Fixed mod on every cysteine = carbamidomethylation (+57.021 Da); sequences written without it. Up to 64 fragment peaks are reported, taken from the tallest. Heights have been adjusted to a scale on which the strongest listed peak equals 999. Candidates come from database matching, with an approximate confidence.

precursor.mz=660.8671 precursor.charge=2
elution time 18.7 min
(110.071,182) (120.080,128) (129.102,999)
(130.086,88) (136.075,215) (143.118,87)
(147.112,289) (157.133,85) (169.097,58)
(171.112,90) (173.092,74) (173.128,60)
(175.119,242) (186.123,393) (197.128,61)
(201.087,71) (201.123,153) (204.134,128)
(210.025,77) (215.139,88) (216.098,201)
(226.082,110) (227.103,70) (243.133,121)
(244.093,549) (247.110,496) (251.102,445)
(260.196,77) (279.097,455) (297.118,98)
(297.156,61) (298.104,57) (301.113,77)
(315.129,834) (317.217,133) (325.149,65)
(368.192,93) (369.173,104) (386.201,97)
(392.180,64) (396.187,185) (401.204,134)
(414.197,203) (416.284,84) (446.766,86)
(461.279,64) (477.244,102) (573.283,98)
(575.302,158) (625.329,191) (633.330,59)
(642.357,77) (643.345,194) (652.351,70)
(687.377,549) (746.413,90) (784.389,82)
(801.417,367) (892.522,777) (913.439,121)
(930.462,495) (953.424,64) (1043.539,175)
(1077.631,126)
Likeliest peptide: NEGKPELHVGLK [99%]
Modified residues: none; Elemental formula: C58H97N17O18; Matched intensity: 33%; Cleavages seen: 7 of 11; Residues whose order the peaks leave open: N1-E2, P5-H8
Peak annotations:
mz,ion
147.112,y1
260.196,y2
317.217,y3
416.284,y4
892.522,y8
446.766,y8++
1077.631,y10
244.093,b2
301.113,b3
129.102,y1-H2O
130.086,y1-NH3
226.082,b2-H2O
216.098,a2
652.351,p-NH3++
477.244,int PELH
633.330,int PELHVG
110.071,imm. H

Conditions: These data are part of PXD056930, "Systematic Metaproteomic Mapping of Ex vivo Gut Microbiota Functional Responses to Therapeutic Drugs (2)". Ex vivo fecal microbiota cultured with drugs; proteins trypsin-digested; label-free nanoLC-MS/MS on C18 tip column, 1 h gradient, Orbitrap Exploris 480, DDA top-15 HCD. The sample: organism: human gut metagenome; material: feces (ex vivo cultured gut microbiota). Protease for the digest: trypsin. Fragment spectra were generated by HCD and measured on Orbitrap Exploris 480.